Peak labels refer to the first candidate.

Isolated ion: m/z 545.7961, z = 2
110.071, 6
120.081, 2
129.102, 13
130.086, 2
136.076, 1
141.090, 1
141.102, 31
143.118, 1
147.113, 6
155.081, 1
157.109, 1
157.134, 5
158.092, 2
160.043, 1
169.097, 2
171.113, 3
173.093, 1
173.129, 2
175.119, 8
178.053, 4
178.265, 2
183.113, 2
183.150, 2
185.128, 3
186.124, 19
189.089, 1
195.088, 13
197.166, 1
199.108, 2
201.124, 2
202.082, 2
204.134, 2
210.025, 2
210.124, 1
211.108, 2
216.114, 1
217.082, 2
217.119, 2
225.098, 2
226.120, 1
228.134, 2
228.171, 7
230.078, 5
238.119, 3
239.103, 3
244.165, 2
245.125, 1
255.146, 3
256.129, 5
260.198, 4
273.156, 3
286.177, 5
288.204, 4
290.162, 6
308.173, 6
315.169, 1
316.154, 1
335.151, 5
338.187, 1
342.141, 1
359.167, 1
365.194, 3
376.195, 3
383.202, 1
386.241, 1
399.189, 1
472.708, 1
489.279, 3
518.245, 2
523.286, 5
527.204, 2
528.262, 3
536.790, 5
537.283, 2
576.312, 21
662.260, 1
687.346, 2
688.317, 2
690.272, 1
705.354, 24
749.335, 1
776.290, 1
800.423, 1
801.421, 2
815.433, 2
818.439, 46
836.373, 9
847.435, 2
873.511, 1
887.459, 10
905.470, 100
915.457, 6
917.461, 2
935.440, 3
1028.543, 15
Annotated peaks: 175.119: y1 +R, 376.195: y3 +NS, 489.279: y4 +I, 576.312: y5 +S, 705.354: y6 +E, 818.439: y7 +L, 905.470: y8 +S, 186.124: b1 +[+57.0215]-K, 273.156: b2 +S, 386.241: b3 +L, 157.109: y1-H2O, 158.092: y1-NH3, 245.125: y2-NH3, 359.167: y3-NH3, 687.346: y6-H2O, 800.423: y7-H2O, 887.459: y8-H2O, 255.146: b2-H2O, 256.129: b2-NH3, 536.790: precursor-H2O 2+, 537.283: precursor-NH3 2+, 173.129: SL-CO internal, 183.113: SL-H2O internal, 189.089: ES-CO internal, 201.124: SL internal, 202.082: NS internal, 217.082: ES internal, 228.134: IN internal, 315.169: SIN internal
Assignment: [+57.0215]-KSLESINSR - fairly high, 85%; alternatively K[+57.0215]SLESINSR - very low, 5%
Explained intensity: 54%; Backbone bonds with an ion: 7 of 8; Measured neutral mass: 1089.578 Da; Order taken from the database: N7-S8

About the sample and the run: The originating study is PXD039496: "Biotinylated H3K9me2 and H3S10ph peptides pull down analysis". Biological source: Mus musculus. Recorded for this sample: strain: EGFP-SSC cell line; material: spermatogonial stem cell lysate; time: 48 h differentiation co-culture; extract: biotin-streptavidin peptide pull-down, on-bead digest. Cleaved with trypsin. What were the spectra measured on? Orbitrap Fusion Lumos. Note that fragments of known charge are reported as if singly charged.